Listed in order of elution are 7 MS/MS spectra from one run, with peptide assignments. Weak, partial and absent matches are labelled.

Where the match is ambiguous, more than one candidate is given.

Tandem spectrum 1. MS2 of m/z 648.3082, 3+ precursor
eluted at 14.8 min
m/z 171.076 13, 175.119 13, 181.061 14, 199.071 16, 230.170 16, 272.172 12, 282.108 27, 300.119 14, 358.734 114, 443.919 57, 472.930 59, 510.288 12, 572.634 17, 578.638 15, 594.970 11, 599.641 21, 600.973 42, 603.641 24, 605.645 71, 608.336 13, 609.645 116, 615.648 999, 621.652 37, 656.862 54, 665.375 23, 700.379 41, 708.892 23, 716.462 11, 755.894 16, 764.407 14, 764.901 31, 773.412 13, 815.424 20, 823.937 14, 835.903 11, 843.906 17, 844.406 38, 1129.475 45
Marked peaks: 175.119 y1; 272.172 y2; 716.462 y4; 358.734 y4²⁺; 510.288 y7²⁺; 665.375 y10²⁺; 708.892 y11²⁺; 773.412 y12²⁺; 823.937 y13²⁺; 608.336 y9-NH3²⁺; 656.862 y10-NH3²⁺; 700.379 y11-NH3²⁺; 764.407 y12-H2O²⁺; 764.901 y12-NH3²⁺; 815.424 y13-NH3²⁺; 199.071 b2-H3PO4; 300.119 b3-H3PO4; 1129.475 b11-H3PO4; 615.648 precursor-H3PO4³⁺; 230.170 tag ion
Putative peptide: [+42.0106]-SS[+79.9663]TESPGRTSDK[+229.1629]SPR
Reliability: 0.50
Alternatives: [+42.0106]-S[+79.9663]STESPGRTSDK[+229.1629]SPR, 0.45
Localization is not certain.
Measured neutral mass: 1941.903 Da

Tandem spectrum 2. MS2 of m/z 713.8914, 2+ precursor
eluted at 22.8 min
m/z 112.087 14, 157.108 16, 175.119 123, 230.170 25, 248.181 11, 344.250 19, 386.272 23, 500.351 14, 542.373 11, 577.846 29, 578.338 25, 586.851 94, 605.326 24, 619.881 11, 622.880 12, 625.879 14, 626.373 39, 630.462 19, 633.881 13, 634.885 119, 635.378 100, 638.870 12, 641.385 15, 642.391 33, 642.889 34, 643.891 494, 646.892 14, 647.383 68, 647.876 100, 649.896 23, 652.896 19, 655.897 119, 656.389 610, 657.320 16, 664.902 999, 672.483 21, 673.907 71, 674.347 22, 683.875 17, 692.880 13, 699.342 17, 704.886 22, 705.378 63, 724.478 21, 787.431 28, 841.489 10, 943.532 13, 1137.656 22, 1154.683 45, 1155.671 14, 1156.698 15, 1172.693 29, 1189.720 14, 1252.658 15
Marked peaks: 175.119 y1; 605.326 y5; 386.272 b1; 542.373 b2; 1252.658 b8; 157.108 y1-H2O; 674.347 y6-H3PO4; 787.431 y7-H3PO4; 943.532 y8-H3PO4; 724.478 b4-H3PO4; 1154.683 b8-H3PO4; 577.846 b8-H3PO4²⁺; 664.902 precursor-H3PO4²⁺; 704.886 precursor-H2O²⁺; 705.378 precursor-NH3²⁺; 112.087 imm. R-NH3; 230.170 tag ion
Putative peptide: [+229.1629]-RRLS[+79.9663]STLER
Reliability: 0.95
Alternatives: -
Molecular formula: C53[13C]4H105N19[15N]O20P; Monoisotopic mass: 1425.7656 Da; Precursor error: +1.8 ppm; Measured neutral mass: 1425.768 Da; Order taken from the database: L3-S4, S5-E8

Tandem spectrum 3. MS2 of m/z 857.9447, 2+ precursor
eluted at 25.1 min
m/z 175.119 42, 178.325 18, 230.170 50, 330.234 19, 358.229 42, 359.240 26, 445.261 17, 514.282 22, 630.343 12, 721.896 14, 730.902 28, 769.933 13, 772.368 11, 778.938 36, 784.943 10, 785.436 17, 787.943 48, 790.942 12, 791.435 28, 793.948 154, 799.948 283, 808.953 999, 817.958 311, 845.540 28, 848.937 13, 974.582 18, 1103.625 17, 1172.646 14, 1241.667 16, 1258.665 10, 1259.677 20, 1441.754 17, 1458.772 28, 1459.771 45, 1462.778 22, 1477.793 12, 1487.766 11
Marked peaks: 175.119 y1; 359.240 y3; 845.540 y5; 974.582 y6; 1103.625 y7; 358.229 b1; 445.261 b2; 1172.646 y8-H3PO4; 1259.677 y9-H3PO4; 630.343 y9-H3PO4²⁺; 514.282 b3-H3PO4; 772.368 b5-H3PO4; 1258.665 b7-H3PO4; 721.896 b9-H3PO4²⁺; 330.234 a1; 808.953 precursor-H3PO4²⁺; 848.937 precursor-H2O²⁺; 230.170 tag ion
Putative peptide: [+229.1629]-QSS[+79.9663]EEK[+229.1629]EAIR
Reliability: 0.98
Alternatives: -
Molecular formula: C63[13C]8H122N17[15N]2O27P; Monoisotopic mass: 1713.8704 Da; Precursor error: +2.6 ppm; Measured neutral mass: 1713.875 Da; Order taken from the database: K6-E7, A8-I9

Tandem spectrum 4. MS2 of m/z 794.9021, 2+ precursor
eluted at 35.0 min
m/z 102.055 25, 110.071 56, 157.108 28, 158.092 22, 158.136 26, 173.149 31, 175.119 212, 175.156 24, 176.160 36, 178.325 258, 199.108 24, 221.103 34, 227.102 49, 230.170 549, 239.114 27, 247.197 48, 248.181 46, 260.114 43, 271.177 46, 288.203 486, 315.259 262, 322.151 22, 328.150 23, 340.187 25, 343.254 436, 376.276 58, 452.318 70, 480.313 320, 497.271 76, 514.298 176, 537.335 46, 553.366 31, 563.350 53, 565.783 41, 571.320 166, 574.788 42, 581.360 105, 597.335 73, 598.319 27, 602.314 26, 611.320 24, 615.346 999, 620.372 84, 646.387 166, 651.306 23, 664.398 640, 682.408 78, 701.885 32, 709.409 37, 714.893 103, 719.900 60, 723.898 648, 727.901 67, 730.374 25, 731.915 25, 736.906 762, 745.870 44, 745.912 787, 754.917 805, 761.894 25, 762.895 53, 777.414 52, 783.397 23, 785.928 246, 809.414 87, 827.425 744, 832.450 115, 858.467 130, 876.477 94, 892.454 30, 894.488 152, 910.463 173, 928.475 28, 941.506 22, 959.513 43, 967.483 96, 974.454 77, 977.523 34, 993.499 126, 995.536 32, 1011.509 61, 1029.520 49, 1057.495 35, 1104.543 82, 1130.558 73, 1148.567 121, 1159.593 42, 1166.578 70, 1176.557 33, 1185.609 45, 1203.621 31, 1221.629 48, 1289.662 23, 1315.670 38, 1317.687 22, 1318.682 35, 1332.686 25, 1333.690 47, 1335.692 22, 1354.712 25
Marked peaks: 175.119 y1; 288.203 y2; 514.298 y4; 615.346 y5; 730.374 y6; 827.425 y7; 343.254 b1; 480.313 b2; 581.360 b3; 974.454 b6; 651.306 b9²⁺; 157.108 y1-H2O; 158.092 y1-NH3; 271.177 y2-NH3; 497.271 y4-NH3; 597.335 y5-H2O; 598.319 y5-NH3; 809.414 y7-H2O; 910.463 y8-H3PO4; 1011.509 y9-H3PO4; 1148.567 y10-H3PO4; 574.788 y10-H3PO4²⁺; 563.350 b3-H2O; 664.398 b4-H3PO4; 876.477 b6-H3PO4; 977.523 b7-H3PO4; 1057.495 b7-H2O; 1203.621 b9-H3PO4; 602.314 b9-H3PO4²⁺; 315.259 a1; 452.318 a2; 553.366 a3; 745.912 precursor-H3PO4²⁺; 199.108 internal-TP; 221.103 internal-HT-H2O; 227.102 internal-PE; 239.114 internal-HT; 328.150 internal-TPE; 340.187 internal-PEI; 102.055 imm. E; 110.071 imm. H; 230.170 tag ion
Putative peptide: [+229.1629]-IHTT[+79.9663]PDTPEIR
Reliability: 0.99
Alternatives: -
Molecular formula: C63[13C]4H111N17[15N]O24P; Monoisotopic mass: 1587.7861 Da; Precursor error: +2.2 ppm; Measured neutral mass: 1587.790 Da; Order taken from the database: P8-E9

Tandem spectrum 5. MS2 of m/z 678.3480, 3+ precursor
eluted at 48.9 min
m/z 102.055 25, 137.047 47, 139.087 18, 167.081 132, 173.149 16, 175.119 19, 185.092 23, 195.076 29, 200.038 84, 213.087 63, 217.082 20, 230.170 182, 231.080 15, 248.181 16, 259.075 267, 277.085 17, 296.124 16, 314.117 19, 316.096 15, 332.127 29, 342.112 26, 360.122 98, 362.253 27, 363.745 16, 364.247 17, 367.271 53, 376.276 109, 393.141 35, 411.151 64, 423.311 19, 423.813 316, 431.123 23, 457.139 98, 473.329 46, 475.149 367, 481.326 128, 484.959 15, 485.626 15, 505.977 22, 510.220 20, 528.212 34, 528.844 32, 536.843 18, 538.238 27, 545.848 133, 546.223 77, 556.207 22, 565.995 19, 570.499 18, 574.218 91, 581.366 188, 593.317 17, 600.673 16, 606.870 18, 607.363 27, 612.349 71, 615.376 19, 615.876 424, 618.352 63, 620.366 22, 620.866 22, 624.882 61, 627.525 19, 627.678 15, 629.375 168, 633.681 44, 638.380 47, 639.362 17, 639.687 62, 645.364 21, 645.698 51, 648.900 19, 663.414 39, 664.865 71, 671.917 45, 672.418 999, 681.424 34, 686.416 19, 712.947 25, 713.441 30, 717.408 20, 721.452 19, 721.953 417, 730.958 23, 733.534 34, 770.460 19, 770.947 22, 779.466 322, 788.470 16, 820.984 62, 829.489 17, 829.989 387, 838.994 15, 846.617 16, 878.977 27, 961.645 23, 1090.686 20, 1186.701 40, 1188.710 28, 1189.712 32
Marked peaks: 376.276 y1; 733.534 y2; 367.271 y2²⁺; 846.617 y3; 423.813 y3²⁺; 961.645 y4; 481.326 y4²⁺; 1090.686 y5; 545.848 y5²⁺; 581.366 y6²⁺; 664.865 y7²⁺; 770.947 y9²⁺; 878.977 y11²⁺; 277.085 b2; 536.843 y5-H2O²⁺; 615.876 y7-H3PO4²⁺; 672.418 y8-H3PO4²⁺; 721.953 y9-H3PO4²⁺; 779.466 y10-H3PO4²⁺; 829.989 y11-H3PO4²⁺; 213.087 b2-CH4SO; 259.075 b2-H2O; 360.122 b3-H2O; 475.149 b4-H2O; 574.218 b5-H2O; 102.055 a1; 217.082 internal-TD; 230.170 tag ion
Putative peptide: [+42.0106]-SM[+15.9949]TDVLS[+79.9663]AEDIK[+229.1629]K[+229.1629]
Reliability: 0.98
Alternatives: -
Molecular formula: C78[13C]8H148N17[15N]2O32PS; Monoisotopic mass: 2032.0205 Da; Precursor error: +0.8 ppm; Measured neutral mass: 2032.022 Da; Order taken from the database: S1-M2, T3-D4, V5-L6

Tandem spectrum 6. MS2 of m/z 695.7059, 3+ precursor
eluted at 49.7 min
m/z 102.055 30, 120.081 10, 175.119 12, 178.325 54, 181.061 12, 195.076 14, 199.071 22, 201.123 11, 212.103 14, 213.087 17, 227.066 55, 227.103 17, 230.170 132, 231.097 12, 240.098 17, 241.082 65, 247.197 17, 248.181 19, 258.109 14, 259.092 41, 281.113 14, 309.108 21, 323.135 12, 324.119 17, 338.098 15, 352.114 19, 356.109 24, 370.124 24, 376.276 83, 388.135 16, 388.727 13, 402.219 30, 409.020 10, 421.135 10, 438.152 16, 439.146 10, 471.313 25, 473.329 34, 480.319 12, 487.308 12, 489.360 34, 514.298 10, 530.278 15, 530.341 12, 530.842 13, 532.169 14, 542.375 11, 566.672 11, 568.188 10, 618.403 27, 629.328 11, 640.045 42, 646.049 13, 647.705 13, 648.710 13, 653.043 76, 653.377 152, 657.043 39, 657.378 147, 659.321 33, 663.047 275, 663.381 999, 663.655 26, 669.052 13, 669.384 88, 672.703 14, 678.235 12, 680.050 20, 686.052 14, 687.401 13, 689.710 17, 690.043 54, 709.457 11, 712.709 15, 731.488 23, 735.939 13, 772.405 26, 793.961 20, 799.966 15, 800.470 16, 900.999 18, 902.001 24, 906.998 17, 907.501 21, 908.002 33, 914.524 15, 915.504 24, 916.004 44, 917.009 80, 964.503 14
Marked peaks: 376.276 y1; 489.360 y2; 618.403 y3; 731.488 y4; 530.341 y7²⁺; 402.219 b2; 530.278 b3; 659.321 b4; 772.405 b5; 663.047 precursor-H3PO4³⁺; 102.055 imm. E; 230.170 tag ion; 530.842 y7²⁺ isotope
Putative peptide: [+229.1629]-GDQELS[+79.9663]STARLEIK[+229.1629]
Reliability: 0.50
Alternatives: [+229.1629]-GDQELSS[+79.9663]TARLEIK[+229.1629], 0.45
Localization is not certain.
Measured neutral mass: 2084.096 Da

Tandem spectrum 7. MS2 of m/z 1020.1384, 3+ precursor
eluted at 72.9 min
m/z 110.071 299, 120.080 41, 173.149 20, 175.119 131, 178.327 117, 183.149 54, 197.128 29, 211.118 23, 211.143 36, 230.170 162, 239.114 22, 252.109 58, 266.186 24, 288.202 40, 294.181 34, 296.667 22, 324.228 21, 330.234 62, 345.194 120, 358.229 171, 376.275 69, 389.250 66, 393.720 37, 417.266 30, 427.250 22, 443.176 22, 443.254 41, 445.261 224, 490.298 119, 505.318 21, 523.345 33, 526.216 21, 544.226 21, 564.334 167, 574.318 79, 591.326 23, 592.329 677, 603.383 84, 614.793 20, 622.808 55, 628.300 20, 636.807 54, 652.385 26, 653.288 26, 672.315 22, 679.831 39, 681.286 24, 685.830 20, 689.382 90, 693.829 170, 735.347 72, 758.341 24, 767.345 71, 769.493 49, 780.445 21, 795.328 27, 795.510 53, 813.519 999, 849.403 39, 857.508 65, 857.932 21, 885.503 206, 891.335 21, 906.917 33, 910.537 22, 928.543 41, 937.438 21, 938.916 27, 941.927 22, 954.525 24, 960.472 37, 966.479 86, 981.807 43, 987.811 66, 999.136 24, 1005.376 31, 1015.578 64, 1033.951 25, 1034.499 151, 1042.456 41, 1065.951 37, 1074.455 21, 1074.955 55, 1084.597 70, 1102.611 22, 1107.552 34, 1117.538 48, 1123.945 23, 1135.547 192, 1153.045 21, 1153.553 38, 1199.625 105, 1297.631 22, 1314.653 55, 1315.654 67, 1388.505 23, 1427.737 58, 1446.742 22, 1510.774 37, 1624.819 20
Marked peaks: 175.119 y1; 288.202 y2; 389.250 y3; 490.298 y4; 603.383 y5; 813.519 y7; 928.543 y8; 1015.578 y9; 358.229 b1; 445.261 b2; 592.329 b3; 689.382 b4; 885.503 b6; 1034.499 b7; 1135.547 b8; 636.807 b9²⁺; 693.829 b10²⁺; 767.345 b11²⁺; 938.916 b14²⁺; 795.510 y7-H2O; 910.537 y8-H2O; 1084.597 y10-H3PO4; 1199.625 y11-H3PO4; 1314.653 y12-H3PO4; 1427.737 y13-H3PO4; 427.250 b2-H2O; 574.318 b3-H2O; 1117.538 b8-H2O; 758.341 b11-H2O²⁺; 1074.455 b17-H3PO4²⁺; 330.234 a1; 417.266 a2; 564.334 a3; 857.508 a6; 1107.552 a8; 183.149 internal-PI-CO; 197.128 internal-PV; 211.118 internal-TH-CO; 211.143 internal-PI; 239.114 internal-TH; 252.109 internal-HN; 294.181 internal-PPV; 324.228 internal-PIL; 443.176 internal-PPVC[+45.9877]; 544.226 internal-PPVC[+45.9877]T; 681.286 internal-PPVC[+45.9877]TH; 110.071 imm. H; 120.080 imm. F; 230.170 tag ion; 1315.654 y12-H3PO4 isotope
Putative peptide: [+229.1629]-QSFPPVC[+45.9877]THNM[+15.9949]LDDS[+79.9663]SDPILTTIR
Reliability: 0.95
Alternatives: -
Molecular formula: C124[13C]4H206N32[15N]O45PS3; Monoisotopic mass: 3057.3850 Da; Precursor error: +2.7 ppm; Measured neutral mass: 3057.393 Da; Order taken from the database: P5-V6, L12-D14, P18-I19

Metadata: This one is from Mus musculus. Sample details: strain: C57BL/6J; material: quadriceps muscle; extract: TiO2 phosphopeptide enrichment (acetyl-lysine flow-through); sex: male; mixed groups: young, aged, aged + Corylin, pooled reference. Proteins were cut into peptides with trypsin. Recorded on Orbitrap Fusion Lumos.